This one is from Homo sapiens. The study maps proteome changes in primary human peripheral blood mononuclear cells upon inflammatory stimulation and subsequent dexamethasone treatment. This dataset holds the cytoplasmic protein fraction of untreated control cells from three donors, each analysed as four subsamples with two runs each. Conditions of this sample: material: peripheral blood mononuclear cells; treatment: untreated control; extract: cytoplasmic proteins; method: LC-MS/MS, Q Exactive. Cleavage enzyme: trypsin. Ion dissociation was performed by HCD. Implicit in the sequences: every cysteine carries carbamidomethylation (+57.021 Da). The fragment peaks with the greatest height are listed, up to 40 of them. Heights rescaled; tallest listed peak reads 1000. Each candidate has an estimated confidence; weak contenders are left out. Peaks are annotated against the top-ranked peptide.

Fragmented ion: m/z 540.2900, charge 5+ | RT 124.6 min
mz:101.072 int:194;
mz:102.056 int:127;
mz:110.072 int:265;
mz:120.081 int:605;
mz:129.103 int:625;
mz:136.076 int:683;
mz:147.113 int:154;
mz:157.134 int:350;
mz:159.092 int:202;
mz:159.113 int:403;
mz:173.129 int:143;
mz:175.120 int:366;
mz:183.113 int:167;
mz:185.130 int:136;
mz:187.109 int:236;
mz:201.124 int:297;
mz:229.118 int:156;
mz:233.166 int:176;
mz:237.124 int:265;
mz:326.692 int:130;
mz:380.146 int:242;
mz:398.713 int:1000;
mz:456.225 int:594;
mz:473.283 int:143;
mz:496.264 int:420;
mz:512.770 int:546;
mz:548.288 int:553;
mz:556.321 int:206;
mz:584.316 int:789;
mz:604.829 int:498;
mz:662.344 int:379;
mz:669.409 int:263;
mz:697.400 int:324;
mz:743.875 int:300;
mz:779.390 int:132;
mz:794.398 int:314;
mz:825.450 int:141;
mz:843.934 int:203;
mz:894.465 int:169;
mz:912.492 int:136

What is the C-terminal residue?
R (arginine).

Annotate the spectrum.
  101.072 imm. Q
  102.056 imm. E
  110.072 imm. H
  136.076 imm. Y
  157.134 internal-LA-CO
  159.113 internal-SV-CO
  173.129 internal-VT-CO
  175.120 y1+
  183.113 internal-VT-H2O
  185.130 internal-LA
  187.109 internal-SV
  201.124 internal-VT
  229.118 internal-DL
  380.146 internal-TYD
  398.713 y7++
  456.225 y8++
  496.264 y4+
  512.770 y9++
  548.288 y10++
  556.321 a5+
  584.316 b5+
  604.829 y11++
  662.344 y12++
  669.409 a6+
  697.400 b6+
  743.875 y13++
  779.390 y7-NH3+
  794.398 y14++
  843.934 y15++
  912.492 b8+

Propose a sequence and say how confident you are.
LREGQIQSVVTYDLALDSGRPHSR
Confidence: almost certain

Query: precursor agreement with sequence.
The mass error is +5.3 ppm, as the calculated m/z is 540.2872.